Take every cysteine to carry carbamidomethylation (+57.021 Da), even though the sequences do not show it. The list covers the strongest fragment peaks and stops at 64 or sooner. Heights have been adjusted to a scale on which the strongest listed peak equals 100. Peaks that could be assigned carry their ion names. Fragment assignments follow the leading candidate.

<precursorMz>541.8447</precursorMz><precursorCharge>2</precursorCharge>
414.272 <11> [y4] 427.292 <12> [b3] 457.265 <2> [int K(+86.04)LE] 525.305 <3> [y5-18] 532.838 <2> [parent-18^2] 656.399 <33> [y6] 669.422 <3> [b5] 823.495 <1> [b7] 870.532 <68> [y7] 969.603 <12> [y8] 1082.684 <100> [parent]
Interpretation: LVK(+86.04)LEPGLK
Confidence in the match: 0.90
PTMs: hydroxyisobutyrylation on K3; Formula: C51H91N11O14; Precursor mass error: +0.1 ppm; Matched intensity: 100%; Backbone bonds with an ion: 5 of 8; From protein: Hydroxyacylglutathione hydrolase, mitochondrial (Hagh, Q99KB8); Position in protein: 115-123; Protein's organism: Mus musculus; Stretches of unproven order: L4-E5, P6-G7, L8-K9

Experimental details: The sample was sourced from Mus musculus. The sample: material: kidney. The protease here was trypsin. MS instrument: timsTOF Pro. Fragment peaks have been charge-reduced to 1+ wherever their charge could be determined.